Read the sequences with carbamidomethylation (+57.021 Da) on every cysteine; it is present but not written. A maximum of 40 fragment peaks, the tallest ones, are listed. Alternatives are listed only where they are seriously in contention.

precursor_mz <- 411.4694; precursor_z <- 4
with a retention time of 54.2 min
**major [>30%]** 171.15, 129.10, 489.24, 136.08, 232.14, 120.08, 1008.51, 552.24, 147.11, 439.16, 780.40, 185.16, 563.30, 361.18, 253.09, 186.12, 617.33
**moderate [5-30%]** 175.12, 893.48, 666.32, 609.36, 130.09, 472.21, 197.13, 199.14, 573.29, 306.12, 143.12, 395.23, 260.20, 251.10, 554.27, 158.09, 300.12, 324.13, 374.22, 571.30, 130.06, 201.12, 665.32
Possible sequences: {"VVLGEHDIYKQEGR": "firm, 99%"}
Modified residues: none | Theoretical neutral mass: 1641.8475 Da | Cleavages seen: 11 of 13 | Source protein: pancreatic elastase (cela1.6, Q6AZC0) | Location: 84-97 | Observed mass: 1641.848 Da | Stretches of unproven order: G4-E5
Ion assignments:
171.15,a2
489.24,y4
136.08,imm(Y)
232.14,y2
1008.51,y8
439.16,int(GEHD)
780.40,y6
361.18,y3
253.09,int(HD)
617.33,y5
175.12,y1
893.48,y7
666.32,y11 2+
472.21,y4-NH3
199.14,b2
573.29,y9 2+
306.12,int(GEH-H2O)
158.09,y1-NH3
324.13,int(GEH)

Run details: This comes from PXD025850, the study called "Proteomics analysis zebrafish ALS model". Material from Danio rerio was analysed. Experimental condition: material: whole larvae; time: 6 days post fertilization. Enzymatic digestion was performed using trypsin. The data come from Q Exactive.